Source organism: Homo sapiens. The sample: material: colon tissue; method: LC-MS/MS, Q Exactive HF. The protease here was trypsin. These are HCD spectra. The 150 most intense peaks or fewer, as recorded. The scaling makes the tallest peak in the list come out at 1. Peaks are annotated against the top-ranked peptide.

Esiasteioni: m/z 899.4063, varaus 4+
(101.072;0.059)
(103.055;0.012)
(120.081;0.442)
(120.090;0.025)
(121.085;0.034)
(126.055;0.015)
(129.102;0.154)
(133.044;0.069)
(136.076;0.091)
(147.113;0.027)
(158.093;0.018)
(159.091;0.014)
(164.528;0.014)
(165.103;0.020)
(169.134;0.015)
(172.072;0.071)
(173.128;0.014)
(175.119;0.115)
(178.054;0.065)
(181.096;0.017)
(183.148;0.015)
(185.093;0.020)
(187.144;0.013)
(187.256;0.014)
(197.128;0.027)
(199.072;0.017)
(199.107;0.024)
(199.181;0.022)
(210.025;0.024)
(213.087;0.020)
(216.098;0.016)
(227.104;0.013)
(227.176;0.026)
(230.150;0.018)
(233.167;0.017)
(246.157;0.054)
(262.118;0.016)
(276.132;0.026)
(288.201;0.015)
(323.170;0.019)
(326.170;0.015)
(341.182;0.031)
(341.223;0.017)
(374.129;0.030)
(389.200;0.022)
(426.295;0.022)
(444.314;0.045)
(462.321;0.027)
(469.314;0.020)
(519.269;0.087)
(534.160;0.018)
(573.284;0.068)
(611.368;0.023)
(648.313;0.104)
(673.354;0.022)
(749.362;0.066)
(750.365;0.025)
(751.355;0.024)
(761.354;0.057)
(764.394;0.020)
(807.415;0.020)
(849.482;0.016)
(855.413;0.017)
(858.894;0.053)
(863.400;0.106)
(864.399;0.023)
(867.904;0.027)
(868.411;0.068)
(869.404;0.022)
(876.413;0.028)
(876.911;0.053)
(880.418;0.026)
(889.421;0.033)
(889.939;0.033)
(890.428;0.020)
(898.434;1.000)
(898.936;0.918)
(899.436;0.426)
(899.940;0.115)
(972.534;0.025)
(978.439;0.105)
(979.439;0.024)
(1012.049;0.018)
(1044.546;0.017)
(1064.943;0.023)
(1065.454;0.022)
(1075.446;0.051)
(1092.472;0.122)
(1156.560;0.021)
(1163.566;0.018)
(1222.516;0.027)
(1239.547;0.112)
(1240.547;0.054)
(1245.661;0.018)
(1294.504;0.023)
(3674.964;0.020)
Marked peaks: y1 +R (175.119); y2 +A (246.157); y4 +C(cam)L (519.269); y5 +E (648.313); y6 +T (749.362); y7 +N (863.400); y8 +D (978.439); y9 +N (1092.472); y10 +F (1239.547); b2 +NG (172.072); b4 +SD (374.129); b5 +C(cam) (534.160); b11 (1294.504); b18++ (1064.943); y1-NH3 (158.093); y9-NH3 (1075.446); y10-NH3 (1222.516); internal PD-CO (185.093); internal LL-CO (199.181); internal PD (213.087); internal QS (216.098); internal LL (227.176); internal TK (230.150); internal FN (262.118); internal FQ (276.132); internal PDK (341.182); internal KNLL (469.314); imm. Q (101.072); imm. F (120.081); imm. C(cam) (133.044); imm. F isotope (121.085); y6 isotope (750.365); y7 isotope (864.399); y8 isotope (979.439); y10 isotope (1240.547)
Suggested sequence: NGSDC(cam)PDKFC(cam)LFQSETKNLLFNDNTEC(cam)LAR selected as M+1 [55%] or NGSDC(cam)PDKFC(cam)LFQSETKN(deam)LLFNDNTEC(cam)LAR [20%] or NGSDC(cam)PDKFC(cam)LFQ(deam)SETKNLLFNDNTEC(cam)LAR [10%]
Protein's organism: Homo sapiens; Observed mass: 3593.596 Da (M+1 peak)